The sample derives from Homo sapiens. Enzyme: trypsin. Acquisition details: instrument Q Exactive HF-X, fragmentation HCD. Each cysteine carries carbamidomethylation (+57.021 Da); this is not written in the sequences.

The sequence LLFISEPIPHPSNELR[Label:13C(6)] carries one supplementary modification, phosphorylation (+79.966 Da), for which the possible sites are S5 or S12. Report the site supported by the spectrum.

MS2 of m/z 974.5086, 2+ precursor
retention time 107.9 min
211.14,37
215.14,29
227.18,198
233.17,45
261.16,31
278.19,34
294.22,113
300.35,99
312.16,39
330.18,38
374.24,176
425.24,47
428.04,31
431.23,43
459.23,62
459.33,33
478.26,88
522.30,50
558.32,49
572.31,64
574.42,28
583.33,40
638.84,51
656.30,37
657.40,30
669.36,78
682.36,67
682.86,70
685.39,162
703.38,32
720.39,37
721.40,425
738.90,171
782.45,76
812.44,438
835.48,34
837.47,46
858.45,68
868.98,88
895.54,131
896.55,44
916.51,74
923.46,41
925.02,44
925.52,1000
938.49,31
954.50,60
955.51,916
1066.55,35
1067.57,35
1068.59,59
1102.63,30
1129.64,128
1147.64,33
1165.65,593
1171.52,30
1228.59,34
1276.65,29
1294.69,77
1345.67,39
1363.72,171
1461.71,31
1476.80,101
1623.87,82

The modified residue is S5: LLFIS[Phospho]EPIPHPSNELR[Label:13C(6)]. The evidence from y6 at 721.40, y8 at 955.51 and y10 at 1165.65 fits S5 and not S12.

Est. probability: 99%
Peak annotations:
precursor-H3PO4²⁺: 925.52
y8: 955.51
y10: 1165.65
y14-H3PO4²⁺: 812.44
y6: 721.40
b2: 227.18
b3: 374.24
y13-H3PO4²⁺: 738.90
y12-H3PO4: 1363.72
b6-H3PO4: 685.39
b8-H3PO4: 895.54
b10-H3PO4: 1129.64
y2: 294.22
y13-H3PO4: 1476.80
y15-H3PO4²⁺: 868.98
y8²⁺: 478.26
y14-H3PO4: 1623.87
y11: 1294.69
b7-H3PO4: 782.45
y12-H3PO4²⁺ isotope: 682.86
y7: 858.45
y12-H3PO4²⁺: 682.36
y9: 1068.59
y11-H2O²⁺: 638.84
internal-LF-CO: 233.17
y10²⁺: 583.33
internal-PI: 211.14
y10-H2O: 1147.64
y6-H2O: 703.38
y8-NH3: 938.49
internal-LF: 261.16